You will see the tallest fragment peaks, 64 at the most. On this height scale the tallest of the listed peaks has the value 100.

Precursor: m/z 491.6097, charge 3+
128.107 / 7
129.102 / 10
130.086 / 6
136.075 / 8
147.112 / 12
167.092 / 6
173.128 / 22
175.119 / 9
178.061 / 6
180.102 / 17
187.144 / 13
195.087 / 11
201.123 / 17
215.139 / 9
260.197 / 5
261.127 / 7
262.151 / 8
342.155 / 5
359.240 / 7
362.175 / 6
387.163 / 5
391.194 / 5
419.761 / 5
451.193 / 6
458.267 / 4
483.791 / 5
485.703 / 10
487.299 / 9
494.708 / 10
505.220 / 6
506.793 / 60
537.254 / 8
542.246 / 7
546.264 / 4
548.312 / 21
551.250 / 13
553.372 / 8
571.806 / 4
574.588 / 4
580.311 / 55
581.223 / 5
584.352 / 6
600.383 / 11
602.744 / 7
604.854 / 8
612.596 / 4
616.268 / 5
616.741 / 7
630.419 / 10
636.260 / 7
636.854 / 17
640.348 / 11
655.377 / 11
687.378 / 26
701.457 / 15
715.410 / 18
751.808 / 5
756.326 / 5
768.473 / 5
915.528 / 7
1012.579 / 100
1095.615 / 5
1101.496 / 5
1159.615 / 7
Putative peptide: VTIM(+15.99)PK(+72.02)DIQLAR
Posterior probability: 0.70
Observed mass: 1471.807 Da
Labelled peaks:
1012.579 y8
506.793 y8^2
580.311 y9^2
687.378 y11^2
173.128 a2
548.312 y9-CH4SO^2
715.410 y6
201.123 b2
636.854 y10^2
187.144 int(TI-CO)
600.383 y5
655.377 y11-CH4SO^2
487.299 y4
215.139 int(TI)
175.119 y1
604.854 y10-CH4SO^2
915.528 y7
1159.615 y9
261.127 int(IM(+15.99))
359.240 y3
362.175 int(TIM(+15.99))
1095.615 y9-CH4SO
458.267 y7^2

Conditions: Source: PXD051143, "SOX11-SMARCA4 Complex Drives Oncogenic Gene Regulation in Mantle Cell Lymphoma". The specimen is from Homo sapiens. Recorded for this sample: strain: JVM2; material: nuclear protein extract; genotype: BioID2 only (control); treatment: doxycycline 0.1 ug/mL and biotin 50 uM; time: 24 h; extract: streptavidin pull-down of biotinylated proteins. Digestion enzyme: trypsin. These are HCD spectra acquired on Orbitrap Fusion Lumos.